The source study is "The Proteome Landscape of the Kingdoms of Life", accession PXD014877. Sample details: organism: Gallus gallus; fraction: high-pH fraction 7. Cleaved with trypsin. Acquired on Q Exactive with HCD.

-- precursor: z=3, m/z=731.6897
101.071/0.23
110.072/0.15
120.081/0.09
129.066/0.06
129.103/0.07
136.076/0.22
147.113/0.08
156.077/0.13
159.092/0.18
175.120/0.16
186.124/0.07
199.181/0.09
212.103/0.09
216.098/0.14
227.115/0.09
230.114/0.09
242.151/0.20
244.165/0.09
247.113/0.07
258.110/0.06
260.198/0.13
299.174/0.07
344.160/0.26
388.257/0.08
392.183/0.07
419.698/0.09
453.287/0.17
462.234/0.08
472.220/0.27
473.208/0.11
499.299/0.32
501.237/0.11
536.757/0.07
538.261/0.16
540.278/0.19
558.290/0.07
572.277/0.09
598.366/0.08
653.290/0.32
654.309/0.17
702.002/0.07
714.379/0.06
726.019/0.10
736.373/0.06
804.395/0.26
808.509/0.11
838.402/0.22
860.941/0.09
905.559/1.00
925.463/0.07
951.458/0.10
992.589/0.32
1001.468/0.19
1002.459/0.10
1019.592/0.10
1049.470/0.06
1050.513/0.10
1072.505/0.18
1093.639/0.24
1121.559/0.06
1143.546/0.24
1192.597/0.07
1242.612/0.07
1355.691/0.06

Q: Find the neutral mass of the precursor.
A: 2192.047 Da, calculated as (m/z − 1.00728) × 3.

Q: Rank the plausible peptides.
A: TNQEIHDLVAAYK[Carbamidomethyl]DAYER (90%)

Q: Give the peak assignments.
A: y5 653.290 | b3 344.160 | y13(2+) 804.395 | y9 1143.546 | immonium Q 101.071 | immonium Y 136.076 | y6 838.402 | VAA internal 242.151 | y7 1001.468 | y8 1072.505 | y4 538.261 | y1 175.120 | immonium H 110.072 | b2 216.098 | y7(2+) 501.237 | b8 951.458 | b9 1050.513 | p-NH3(3+) 726.019 | y14(2+) 860.941 | QE-CO internal 230.114 | y9(2+) 572.277 | y8(2+) 536.757 | b11 1192.597 | y15(2+) 925.463 | y10 1242.612 | QE internal 258.110 | b10 1121.559 | y11 1355.691

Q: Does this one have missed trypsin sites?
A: No site was missed.

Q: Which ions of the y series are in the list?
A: y1, y4, y5, y6, y7, y8, y9, y10, y11, y13, y14 and y15.

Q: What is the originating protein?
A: Annexin A6 (ANXA6, P51901, Gallus gallus), residues 121 to 138; number of other genes with the same peptide: 1.

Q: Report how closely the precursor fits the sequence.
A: m/z calculated: 731.6905. Resulting error: -1.2 ppm.